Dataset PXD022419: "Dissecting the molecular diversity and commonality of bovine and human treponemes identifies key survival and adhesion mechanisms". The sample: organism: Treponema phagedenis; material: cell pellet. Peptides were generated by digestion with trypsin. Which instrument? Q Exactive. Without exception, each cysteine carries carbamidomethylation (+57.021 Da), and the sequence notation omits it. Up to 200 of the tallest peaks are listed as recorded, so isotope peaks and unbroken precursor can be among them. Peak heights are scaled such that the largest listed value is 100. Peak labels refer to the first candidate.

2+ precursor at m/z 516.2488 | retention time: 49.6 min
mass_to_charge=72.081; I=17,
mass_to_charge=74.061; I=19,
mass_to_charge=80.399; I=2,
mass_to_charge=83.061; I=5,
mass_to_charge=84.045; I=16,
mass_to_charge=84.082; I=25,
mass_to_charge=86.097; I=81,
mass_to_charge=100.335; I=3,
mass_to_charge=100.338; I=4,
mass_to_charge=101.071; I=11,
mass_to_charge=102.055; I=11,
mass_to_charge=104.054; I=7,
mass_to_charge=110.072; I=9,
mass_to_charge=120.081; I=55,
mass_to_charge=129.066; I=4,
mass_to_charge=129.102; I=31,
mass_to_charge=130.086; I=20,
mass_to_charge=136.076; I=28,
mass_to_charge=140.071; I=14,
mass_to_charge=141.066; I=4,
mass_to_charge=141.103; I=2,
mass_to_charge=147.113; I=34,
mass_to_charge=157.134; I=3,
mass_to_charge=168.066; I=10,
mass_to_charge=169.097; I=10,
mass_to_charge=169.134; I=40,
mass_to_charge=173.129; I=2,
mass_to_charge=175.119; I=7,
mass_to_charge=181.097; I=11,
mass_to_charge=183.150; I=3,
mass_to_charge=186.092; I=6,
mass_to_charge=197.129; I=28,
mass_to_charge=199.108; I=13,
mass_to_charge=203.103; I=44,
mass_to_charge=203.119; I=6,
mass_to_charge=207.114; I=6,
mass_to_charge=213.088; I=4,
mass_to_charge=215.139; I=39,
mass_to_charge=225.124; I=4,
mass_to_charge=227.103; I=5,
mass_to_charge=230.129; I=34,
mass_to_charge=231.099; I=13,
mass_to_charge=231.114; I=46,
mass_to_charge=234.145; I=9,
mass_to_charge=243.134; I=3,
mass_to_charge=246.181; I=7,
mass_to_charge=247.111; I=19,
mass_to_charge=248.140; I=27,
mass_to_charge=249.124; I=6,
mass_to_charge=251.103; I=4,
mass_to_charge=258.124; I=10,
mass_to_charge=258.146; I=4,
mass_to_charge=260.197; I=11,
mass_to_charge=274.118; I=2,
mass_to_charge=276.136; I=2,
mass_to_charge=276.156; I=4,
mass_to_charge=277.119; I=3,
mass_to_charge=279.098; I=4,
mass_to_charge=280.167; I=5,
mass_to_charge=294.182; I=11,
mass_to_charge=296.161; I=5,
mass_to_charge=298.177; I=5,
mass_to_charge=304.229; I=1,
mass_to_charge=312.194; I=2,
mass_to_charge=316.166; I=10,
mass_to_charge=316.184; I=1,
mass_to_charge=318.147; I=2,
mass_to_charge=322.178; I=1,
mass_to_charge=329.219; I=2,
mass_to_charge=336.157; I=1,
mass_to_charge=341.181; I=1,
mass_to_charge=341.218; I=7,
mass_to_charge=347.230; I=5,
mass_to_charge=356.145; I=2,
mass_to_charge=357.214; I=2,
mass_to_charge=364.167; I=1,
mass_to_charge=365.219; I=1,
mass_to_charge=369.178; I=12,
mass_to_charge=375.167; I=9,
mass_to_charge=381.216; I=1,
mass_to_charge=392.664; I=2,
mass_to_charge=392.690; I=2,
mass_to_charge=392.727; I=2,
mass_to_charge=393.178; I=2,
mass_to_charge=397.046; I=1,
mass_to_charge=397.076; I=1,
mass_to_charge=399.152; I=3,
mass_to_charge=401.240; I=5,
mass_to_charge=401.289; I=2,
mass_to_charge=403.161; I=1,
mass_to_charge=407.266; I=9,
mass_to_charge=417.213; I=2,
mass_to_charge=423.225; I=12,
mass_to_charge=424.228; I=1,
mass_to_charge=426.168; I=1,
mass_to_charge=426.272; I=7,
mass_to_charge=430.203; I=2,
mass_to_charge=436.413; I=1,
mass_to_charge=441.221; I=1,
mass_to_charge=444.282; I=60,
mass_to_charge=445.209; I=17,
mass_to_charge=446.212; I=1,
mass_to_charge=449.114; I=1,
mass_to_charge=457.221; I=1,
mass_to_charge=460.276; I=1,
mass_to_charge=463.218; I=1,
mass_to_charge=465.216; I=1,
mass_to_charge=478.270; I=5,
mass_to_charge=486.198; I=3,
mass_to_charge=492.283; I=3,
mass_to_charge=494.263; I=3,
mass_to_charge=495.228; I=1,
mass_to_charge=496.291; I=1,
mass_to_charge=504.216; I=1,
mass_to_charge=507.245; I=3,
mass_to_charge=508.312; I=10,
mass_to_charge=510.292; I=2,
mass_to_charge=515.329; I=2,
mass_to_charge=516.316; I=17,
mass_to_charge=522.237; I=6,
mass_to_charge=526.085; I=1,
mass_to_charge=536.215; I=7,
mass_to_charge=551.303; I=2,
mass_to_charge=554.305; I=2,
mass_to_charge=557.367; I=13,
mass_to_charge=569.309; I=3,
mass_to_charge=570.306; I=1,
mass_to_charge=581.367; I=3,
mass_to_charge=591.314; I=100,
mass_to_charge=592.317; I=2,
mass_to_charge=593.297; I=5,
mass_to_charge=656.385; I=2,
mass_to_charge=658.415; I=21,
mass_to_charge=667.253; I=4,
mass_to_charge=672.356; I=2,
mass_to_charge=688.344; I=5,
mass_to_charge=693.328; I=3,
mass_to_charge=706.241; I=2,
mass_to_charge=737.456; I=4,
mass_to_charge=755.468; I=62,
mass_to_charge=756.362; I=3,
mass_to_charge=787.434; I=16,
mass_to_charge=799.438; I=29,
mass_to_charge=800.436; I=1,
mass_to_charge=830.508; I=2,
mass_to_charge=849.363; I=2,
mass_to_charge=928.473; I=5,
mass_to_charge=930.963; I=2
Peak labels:
* 147.11 = y(1)
* 234.15 = y(2)
* 347.23 = y(3)
* 478.27 = y(4)
* 593.30 = y(5)
* 756.36 = y(6)
* 276.14 = b(2)
* 129.10 = y(1)-H2O
* 130.09 = y(1)-NH3
* 329.22 = y(3)-H2O
* 258.12 = b(2)-H2O
* 536.22 = b(4)-H2O
* 667.25 = b(5)-H2O
* 101.07 = a(1)
* 248.14 = a(2)
* 507.25 = precursor-H2O^2
* 426.17 = internal FYD
* 84.05 = immonium Q-NH3
* 84.08 = immonium K-NH3
* 86.10 = immonium L/I
* 104.05 = immonium M
* 120.08 = immonium F
* 136.08 = immonium Y
Proposed peptides:
1. QFYDMLSK 0.99
Chemical formula: C47H70N10O14S
Calculated monoisotopic mass: 1030.4794 Da
Intensity explained: 27%
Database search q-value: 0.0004
Probable second peptide in the scan: ELPVPAFEK (2+), giving b(2) 243.13, y(2) 276.16, y(3) 423.23, y(4) 494.26, y(5) 591.31, y(7) 787.43